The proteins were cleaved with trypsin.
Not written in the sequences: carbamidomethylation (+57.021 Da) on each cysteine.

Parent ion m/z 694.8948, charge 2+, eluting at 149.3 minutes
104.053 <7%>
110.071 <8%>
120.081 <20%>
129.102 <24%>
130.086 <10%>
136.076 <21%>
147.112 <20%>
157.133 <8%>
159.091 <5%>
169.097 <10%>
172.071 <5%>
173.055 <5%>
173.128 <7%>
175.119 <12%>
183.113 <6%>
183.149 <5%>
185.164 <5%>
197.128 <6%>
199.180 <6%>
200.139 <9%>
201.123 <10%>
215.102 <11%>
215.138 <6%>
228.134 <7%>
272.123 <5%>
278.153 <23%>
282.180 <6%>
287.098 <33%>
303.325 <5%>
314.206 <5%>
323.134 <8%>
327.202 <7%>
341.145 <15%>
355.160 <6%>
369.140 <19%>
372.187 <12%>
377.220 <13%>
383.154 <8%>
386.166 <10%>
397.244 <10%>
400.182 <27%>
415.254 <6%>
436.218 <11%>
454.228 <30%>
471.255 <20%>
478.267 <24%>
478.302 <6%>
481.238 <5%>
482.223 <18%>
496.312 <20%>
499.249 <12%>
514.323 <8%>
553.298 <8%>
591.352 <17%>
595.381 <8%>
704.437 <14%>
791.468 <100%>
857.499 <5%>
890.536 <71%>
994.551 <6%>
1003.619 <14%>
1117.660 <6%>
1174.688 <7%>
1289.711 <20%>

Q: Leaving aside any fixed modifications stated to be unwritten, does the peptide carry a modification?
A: Yes; deamidation on N2 and oxidation on M12.

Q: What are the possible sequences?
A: VN(+0.98)GNLVALLTVM(+15.99)K 99%

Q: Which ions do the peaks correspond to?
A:
- 147.11: y1
- 791.47: y7
- 890.54: y8
- 1003.62: y9
- 1117.66: y10
- 1174.69: y11
- 1289.71: y12
- 215.10: b2
- 272.12: b3
- 386.17: b4
- 499.25: b5
- 129.10: y1-18
- 130.09: y1-17
- 369.14: b4-17
- 481.24: b5-18
- 482.22: b5-17
- 471.26: a5
- 287.10: int. N(+0.98)GN
- 314.21: int. LTV
- 327.20: int. NLV
- 400.18: int. N(+0.98)GNL
- 104.05: imm M

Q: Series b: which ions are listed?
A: b2, b3, b4 and b5.

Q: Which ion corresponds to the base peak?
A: Ion: y7. m/z: 791.468. Corresponds to the last 7 residues (ALLTVMK), charge 1+.

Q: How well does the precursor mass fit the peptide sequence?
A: Calculated m/z 694.8945 implies an error of +0.4 ppm.

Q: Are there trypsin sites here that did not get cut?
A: None were missed.